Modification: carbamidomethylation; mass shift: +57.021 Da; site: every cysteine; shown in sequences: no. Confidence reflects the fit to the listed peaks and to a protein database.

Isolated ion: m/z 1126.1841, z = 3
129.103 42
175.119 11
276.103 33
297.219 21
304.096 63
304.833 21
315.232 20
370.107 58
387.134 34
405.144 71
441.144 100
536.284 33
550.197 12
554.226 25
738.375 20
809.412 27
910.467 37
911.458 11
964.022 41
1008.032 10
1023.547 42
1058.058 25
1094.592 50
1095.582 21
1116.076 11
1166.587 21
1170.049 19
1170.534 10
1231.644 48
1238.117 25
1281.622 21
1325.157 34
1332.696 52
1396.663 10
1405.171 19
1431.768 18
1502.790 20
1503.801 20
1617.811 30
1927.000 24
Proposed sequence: [+43.0058]-METYCSSGSTDTSPVIDAVTHALTATTPYTR, very strong, 99%
PTMs: carbamylation on the N-terminus
Theoretical neutral mass: 3375.5235 Da
Error: +2.1 ppm
Source protein: D-beta-hydroxybutyrate dehydrogenase, mitochondrial (BDH1, Q02338)
Location: 284-314
Order not shown by the fragments: M1-E2, G8-D11, T12-S13, P14-I16, P28-T30
Peaks accounted for:
m/z 175.12: y1
m/z 276.10: a2
m/z 304.10: b2
m/z 387.13: b3-18
m/z 405.14: b3
m/z 536.28: y4
m/z 550.20: b4-18
m/z 738.38: y6
m/z 809.41: y7
m/z 910.47: y8
m/z 964.02: y18(2+)
m/z 1023.55: y9
m/z 1058.06: y20(2+)
m/z 1094.59: y10
m/z 1231.64: y11
m/z 1238.12: y24(2+)
m/z 1281.62: y25(2+)
m/z 1325.16: y26(2+)
m/z 1332.70: y12
m/z 1396.66: y27-17(2+)
m/z 1405.17: y27(2+)
m/z 1431.77: y13
m/z 1502.79: y14
m/z 1503.80: y14+i
m/z 1617.81: y15
m/z 1927.00: y18

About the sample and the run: This one is from Homo sapiens. The sample: material: liver tissue; method: LC-MS/MS, Q Exactive HF. Digest: trypsin. Fragmentation by HCD.